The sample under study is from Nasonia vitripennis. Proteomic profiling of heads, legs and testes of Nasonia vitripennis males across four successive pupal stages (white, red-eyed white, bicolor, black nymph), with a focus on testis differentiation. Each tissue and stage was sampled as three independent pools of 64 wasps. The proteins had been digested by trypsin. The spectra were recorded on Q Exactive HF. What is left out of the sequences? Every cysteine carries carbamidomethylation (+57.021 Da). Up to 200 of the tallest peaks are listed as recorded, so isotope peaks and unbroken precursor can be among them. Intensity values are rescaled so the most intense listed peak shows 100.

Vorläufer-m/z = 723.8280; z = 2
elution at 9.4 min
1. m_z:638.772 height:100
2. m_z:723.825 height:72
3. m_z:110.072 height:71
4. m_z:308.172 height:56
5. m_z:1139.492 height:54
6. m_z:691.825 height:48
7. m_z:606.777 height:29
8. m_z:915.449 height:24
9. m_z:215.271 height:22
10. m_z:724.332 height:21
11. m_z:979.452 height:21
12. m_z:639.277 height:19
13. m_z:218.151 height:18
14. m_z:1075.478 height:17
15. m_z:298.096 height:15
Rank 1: AVHCGDTGM(ox)GQVAK
Posterior probability: 90%
PTMs: oxidation on M9 | Calculated monoisotopic mass: 1445.6391 Da | Share of listed intensity explained: 96% | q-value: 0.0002 | Observed mass: 1445.641 Da | Residues the ladder does not order: A1-V2, G5-V12, A13-K14
Fragment ions:
218.151	y2
979.452	y10
1139.492	y11
638.772	y12++
308.172	b3
915.449	y10-CH4SO
1075.478	y11-CH4SO
606.777	y12-CH4SO++
691.825	p-CH4SO++
723.825	p++
298.096	internal-HC
110.072	imm(H)
639.277	y12++ 13C
724.332	p++ 13C